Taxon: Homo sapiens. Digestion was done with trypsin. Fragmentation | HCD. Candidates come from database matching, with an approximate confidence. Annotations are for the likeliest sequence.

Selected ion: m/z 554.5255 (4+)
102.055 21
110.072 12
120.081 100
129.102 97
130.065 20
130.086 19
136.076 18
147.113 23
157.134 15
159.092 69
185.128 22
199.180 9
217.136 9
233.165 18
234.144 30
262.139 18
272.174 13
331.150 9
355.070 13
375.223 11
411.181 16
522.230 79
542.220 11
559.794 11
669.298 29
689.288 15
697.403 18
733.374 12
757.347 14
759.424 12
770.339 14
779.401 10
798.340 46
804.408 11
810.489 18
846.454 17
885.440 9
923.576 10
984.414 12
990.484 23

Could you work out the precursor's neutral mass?
In daltons, 2214.073, from (m/z − 1.00728) × 4.

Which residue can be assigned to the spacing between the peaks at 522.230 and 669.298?
The difference is 147.068, which corresponds to phenylalanine (F), residue mass 147.068.

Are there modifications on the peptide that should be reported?
No, nothing to report.

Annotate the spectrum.
147.113 = y1 | 234.144 = y2 | 990.484 = y8 | 559.794 = y9++ | 522.230 = b4 | 669.298 = b5 | 798.340 = b6 | 984.414 = b7 | 129.102 = y1-H2O | 130.086 = y1-NH3 | 102.055 = immonium E | 120.081 = immonium F | 136.076 = immonium Y | 159.092 = immonium W

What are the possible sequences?
RYSDFEWLKNELERDSK - 99%

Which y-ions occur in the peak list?
y1, y2, y8 and y9.

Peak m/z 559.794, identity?
The peak at m/z 559.794 is assigned to y9++, which represents the last 9 residues (KNELERDSK), charge 2+.

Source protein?
Sorting nexin-12 (SNX12, Q9UMY4), residues 71 to 87.